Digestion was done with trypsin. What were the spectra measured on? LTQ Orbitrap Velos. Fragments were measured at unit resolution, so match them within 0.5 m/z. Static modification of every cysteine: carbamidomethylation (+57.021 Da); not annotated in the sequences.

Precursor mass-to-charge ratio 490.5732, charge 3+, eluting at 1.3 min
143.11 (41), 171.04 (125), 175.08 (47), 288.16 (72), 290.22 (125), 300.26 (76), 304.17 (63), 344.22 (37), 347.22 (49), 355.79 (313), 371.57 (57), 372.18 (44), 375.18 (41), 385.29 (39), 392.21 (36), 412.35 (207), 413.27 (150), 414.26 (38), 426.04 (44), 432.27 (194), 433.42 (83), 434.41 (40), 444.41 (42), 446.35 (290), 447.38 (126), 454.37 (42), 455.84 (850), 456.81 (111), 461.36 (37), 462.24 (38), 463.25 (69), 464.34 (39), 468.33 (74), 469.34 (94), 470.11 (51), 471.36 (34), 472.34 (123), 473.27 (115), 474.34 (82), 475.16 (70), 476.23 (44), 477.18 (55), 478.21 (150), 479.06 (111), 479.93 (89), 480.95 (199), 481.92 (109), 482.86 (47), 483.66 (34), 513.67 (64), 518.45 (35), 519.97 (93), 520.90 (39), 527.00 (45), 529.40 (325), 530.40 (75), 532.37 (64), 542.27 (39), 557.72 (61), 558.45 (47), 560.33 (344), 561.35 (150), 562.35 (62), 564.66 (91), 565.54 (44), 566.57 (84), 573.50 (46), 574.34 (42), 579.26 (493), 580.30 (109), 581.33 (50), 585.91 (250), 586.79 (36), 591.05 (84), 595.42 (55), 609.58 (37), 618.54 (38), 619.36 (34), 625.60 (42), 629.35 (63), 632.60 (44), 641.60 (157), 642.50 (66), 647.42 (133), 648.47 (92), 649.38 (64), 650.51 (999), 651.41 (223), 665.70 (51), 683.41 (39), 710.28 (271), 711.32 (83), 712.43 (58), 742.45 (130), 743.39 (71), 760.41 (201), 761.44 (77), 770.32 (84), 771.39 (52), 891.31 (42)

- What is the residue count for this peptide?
  The peptide has 12 residues.

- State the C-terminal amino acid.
  R (arginine).

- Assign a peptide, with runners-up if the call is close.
  * AVELFSLMM(+15.99)QER: very strong

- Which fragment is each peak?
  {"a_2": 143.11, "b_2": 171.04, "y_1": 175.08, "y_4++": 290.22, "b_3": 300.26, "y_2": 304.17, "y_5++": 355.79, "y_6++": 412.35, "y_3": 432.27, "b_8++": 446.35, "y_7++": 455.84, "b_9++": 519.97, "y_8++": 529.40, "b_5-H2O": 542.27, "b_5": 560.33, "b_5 isotope": 561.35, "y_4": 579.26, "y_4 isotope": 580.30, "y_9++": 585.91, "b_6": 647.42, "y_10++": 650.51, "y_5": 710.28, "y_5 isotope": 711.32, "b_7-H2O": 742.45, "b_7-H2O isotope": 743.39, "b_7": 760.41, "b_7 isotope": 761.44}